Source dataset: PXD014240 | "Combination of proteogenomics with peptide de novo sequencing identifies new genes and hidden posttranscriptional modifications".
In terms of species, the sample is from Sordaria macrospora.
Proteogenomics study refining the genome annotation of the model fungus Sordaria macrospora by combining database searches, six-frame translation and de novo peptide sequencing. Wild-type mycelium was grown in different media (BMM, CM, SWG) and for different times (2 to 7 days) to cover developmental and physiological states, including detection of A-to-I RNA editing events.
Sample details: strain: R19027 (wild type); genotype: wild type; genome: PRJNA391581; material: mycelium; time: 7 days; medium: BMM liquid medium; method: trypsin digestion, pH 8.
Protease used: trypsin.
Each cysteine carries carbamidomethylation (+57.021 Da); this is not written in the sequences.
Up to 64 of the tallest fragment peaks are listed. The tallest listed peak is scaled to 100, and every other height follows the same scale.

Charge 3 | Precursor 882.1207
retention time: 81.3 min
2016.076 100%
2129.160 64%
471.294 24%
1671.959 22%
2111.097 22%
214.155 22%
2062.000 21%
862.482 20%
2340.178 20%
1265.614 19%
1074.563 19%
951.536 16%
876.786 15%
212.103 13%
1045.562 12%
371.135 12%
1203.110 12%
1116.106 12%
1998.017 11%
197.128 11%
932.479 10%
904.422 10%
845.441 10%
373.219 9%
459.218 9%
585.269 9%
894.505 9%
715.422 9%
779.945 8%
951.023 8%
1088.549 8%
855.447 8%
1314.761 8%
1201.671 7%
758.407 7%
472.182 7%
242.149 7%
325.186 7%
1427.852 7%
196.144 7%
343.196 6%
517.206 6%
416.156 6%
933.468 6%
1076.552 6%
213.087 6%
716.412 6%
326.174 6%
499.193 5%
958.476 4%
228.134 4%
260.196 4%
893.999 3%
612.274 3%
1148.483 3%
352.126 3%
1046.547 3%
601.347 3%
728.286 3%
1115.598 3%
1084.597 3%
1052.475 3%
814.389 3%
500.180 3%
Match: QITQLM[+15.9949]GDVDRSPLPDFPFPNIK
Confidence in the match: 90%
Close rivals: none in contention
PTMs: oxidation on M6; Calculated monoisotopic mass: 2643.3367 Da; Matched intensity: 17%; Bond coverage: 7 of 22; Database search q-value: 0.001; Order not shown by the fragments: Q1-I2, Q4-L14, P15-D16, P18-F19, P20-N21, I22-K23
Annotated peaks:
2016.076 100% "none"
2129.160 64% "none"
471.294 24% "y4"
1671.959 22% "none"
2111.097 22% "none"
214.155 22% "a2"
2062.000 21% "none"
862.482 20% "y7"
2340.178 20% "none"
1265.614 19% "none"
1074.563 19% "y9"
951.536 16% "none"
876.786 15% "none"
212.103 13% "none"
1045.562 12% "none"
371.135 12% "none"
1203.110 12% "none"
1116.106 12% "none"
1998.017 11% "none"
197.128 11% "none"
932.479 10% "none"
904.422 10% "none"
845.441 10% "none"
373.219 9% "none"
459.218 9% "none"
585.269 9% "none"
894.505 9% "none"
715.422 9% "y6"
779.945 8% "none"
951.023 8% "none"
1088.549 8% "none"
855.447 8% "none"
1314.761 8% "none"
1201.671 7% "none"
758.407 7% "none"
472.182 7% "none"
242.149 7% "b2"
325.186 7% "b3-H2O"
1427.852 7% "none"
196.144 7% "none"
343.196 6% "b3"
517.206 6% "none"
416.156 6% "none"
933.468 6% "none"
1076.552 6% "none"
213.087 6% "none"
716.412 6% "none"
326.174 6% "b3-NH3"
499.193 5% "none"
958.476 4% "none"
228.134 4% "none"
260.196 4% "y2"
893.999 3% "none"
612.274 3% "none"
1148.483 3% "none"
352.126 3% "none"
1046.547 3% "none"
601.347 3% "none"
728.286 3% "none"
1115.598 3% "none"
1084.597 3% "none"
1052.475 3% "none"
814.389 3% "none"
500.180 3% "none"